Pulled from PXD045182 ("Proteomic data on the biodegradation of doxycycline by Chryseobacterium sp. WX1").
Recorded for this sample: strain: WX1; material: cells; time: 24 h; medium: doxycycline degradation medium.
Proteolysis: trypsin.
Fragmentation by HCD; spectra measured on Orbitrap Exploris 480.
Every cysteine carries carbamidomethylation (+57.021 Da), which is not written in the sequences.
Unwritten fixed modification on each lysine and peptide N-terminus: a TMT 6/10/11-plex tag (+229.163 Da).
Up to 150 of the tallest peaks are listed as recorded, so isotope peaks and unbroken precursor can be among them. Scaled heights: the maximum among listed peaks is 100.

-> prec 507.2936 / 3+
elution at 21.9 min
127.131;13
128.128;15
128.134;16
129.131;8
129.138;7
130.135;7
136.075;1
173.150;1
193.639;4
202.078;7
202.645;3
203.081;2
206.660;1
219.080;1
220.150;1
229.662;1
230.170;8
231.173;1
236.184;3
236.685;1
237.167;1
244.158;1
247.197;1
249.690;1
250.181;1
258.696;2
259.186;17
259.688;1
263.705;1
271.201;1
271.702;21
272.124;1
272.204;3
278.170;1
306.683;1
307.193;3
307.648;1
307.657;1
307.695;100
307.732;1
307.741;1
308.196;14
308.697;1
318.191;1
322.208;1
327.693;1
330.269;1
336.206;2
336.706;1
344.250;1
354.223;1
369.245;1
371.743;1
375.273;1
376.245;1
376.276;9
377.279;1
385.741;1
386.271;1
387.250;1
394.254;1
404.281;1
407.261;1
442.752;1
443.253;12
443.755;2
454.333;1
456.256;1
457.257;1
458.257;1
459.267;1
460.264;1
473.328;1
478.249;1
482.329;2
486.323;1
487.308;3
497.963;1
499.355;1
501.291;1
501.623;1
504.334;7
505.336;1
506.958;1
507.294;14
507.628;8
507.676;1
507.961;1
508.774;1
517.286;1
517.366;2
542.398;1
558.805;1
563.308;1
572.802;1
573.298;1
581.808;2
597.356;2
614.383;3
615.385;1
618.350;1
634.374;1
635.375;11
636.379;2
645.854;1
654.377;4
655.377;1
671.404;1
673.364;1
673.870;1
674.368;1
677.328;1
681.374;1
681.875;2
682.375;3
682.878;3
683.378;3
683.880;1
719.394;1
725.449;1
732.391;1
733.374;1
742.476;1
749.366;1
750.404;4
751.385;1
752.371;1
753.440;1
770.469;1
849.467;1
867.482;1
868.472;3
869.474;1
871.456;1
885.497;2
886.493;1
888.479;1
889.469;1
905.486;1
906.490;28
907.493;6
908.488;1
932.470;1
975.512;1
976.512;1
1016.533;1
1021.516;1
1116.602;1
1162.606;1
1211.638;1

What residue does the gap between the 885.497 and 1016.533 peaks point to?
A gap of 131.036 fits methionine (M), residue mass 131.040.

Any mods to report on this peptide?
Yes, the peptide bears deamidation on N3.

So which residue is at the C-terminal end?
K, that is, lysine.

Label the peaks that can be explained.
376.276,y1 +K
504.334,y2 +Q
635.375,y3 +M
318.191,y3^2+
750.404,y4 +D
849.467,y5 +V
906.490,y6 +G
1021.516,y7 +N[+0.9840]
386.271,b1 +R
193.639,b1^2+
499.355,b2 +L
250.181,b2^2+
614.383,b3 +N[+0.9840]
307.695,b3^2+
671.404,b4 +G
336.206,b4^2+
770.469,b5 +V
385.741,b5^2+
885.497,b6 +D
443.253,b6^2+
1016.533,b7 +M
572.802,b8^2+ +Q
486.323,y2-18
487.308,y2-17
244.158,y2-17^2+
618.350,y3-17
732.391,y4-18
733.374,y4-17
888.479,y6-18
889.469,y6-17
1116.602,y8-18
558.805,y8-18^2+
482.329,b2-17
597.356,b3-17
654.377,b4-17
327.693,b4-17^2+
753.440,b5-17
867.482,b6-18
868.472,b6-17
742.476,a5
501.291,p-18^3+
507.294,p^3+
272.124,internal-N[+0.9840]GV
230.170,whole tag
127.131,reporter ion
128.128,reporter ion
128.134,reporter ion
129.131,reporter ion
129.138,reporter ion
130.135,reporter ion
231.173,whole tag isotope
308.196,b3^2+ isotope
308.697,b3^2+ 2nd isotope
336.706,b4^2+ isotope
377.279,y1 isotope
443.755,b6^2+ isotope
501.623,p-18^3+ isotope
505.336,y2 isotope
507.628,p^3+ isotope
507.961,p^3+ 2nd isotope
615.385,b3 isotope
636.379,y3 isotope
655.377,b4-17 isotope
869.474,b6-17 isotope
886.493,b6 isotope
907.493,y6 isotope
908.488,y6 2nd isotope

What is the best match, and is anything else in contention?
{"RLN[+0.9840]GVDMQK": "firm"}

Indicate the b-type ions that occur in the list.
b1, b2, b3, b4, b5, b6, b7 and b8.